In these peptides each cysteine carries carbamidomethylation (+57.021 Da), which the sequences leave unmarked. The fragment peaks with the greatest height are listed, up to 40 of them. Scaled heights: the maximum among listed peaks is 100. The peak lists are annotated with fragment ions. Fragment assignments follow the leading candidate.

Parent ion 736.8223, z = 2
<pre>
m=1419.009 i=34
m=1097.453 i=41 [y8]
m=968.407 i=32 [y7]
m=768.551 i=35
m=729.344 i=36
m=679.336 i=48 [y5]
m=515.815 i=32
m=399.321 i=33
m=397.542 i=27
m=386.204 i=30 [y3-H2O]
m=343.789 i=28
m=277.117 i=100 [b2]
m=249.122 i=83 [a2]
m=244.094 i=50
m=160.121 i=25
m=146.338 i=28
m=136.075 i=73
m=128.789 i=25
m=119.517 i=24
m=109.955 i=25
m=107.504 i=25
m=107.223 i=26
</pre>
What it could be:
#1 EFVECEFQQEK 0.90
PTMs: only the fixed ones | Calculated mass: 1471.6289 Da | Species: Flavobacterium johnsoniae | Order not fixed by the main ion series: E1-F2, C5-E6, F7-K11

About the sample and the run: This one is from Flavobacterium johnsoniae. Sample details: strain: CJ1827 (streptomycin-resistant derivative of ATCC 17061); material: cell lysate; medium: Casitone Yeast Extract (CYE); extract: anti-GFP co-immunoprecipitation after DSSO cross-linking. Protein digestion was performed with trypsin. Instrument for these spectra: Q Exactive Plus. Peaks come from MaxQuant's processed lists, in which most multiply charged fragments are given as 1+.